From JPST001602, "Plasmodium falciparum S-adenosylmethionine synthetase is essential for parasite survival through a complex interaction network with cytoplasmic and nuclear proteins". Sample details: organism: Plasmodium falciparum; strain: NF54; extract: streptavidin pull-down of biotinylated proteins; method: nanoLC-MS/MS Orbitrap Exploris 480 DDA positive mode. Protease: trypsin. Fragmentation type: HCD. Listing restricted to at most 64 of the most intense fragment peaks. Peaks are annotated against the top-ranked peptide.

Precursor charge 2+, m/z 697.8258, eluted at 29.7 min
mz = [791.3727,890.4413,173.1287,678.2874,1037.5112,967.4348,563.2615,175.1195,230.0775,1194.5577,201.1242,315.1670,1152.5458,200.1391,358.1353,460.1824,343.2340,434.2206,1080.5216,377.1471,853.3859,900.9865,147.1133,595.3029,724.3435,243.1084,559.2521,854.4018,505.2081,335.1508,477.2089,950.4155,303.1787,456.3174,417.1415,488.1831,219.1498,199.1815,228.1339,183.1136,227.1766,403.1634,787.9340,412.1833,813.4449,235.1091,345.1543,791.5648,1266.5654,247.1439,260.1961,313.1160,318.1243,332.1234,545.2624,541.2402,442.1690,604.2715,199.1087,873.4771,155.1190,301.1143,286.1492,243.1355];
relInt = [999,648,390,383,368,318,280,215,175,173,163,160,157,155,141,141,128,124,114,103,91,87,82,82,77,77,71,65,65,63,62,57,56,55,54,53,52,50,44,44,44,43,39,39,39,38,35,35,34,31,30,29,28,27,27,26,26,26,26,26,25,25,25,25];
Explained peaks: y6 at 791.3727 | y7 at 890.4413 | y5 at 678.2874 | y8 at 1037.5112 | y4 at 563.2615 | y1 at 175.1195 | int. ND at 230.0775 | y9 at 1152.5458 | b4 at 358.1353 | y3 at 434.2206 | int. NDF at 377.1471 | b3 at 243.1084 | b5 at 505.2081 | a5 at 477.2089 | y2 at 303.1787 | b5-NH3 at 488.1831 | int. FV-CO at 219.1498 | y10 at 1266.5654 | int. FV at 247.1439 | b6 at 604.2715 | int. AND at 301.1143 | y2-NH3 at 286.1492
Potential peptides:
1. GANDFVLDEMQR	almost certain, 99%
Modified residues: none | Formula: C58H91N17O21S | Calculated monoisotopic mass: 1393.6296 Da | Explained intensity: 56% | Cleavages seen: 10 of 11 | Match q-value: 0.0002 | Measured neutral mass: 1393.637 Da | Order taken from the database: G1-A2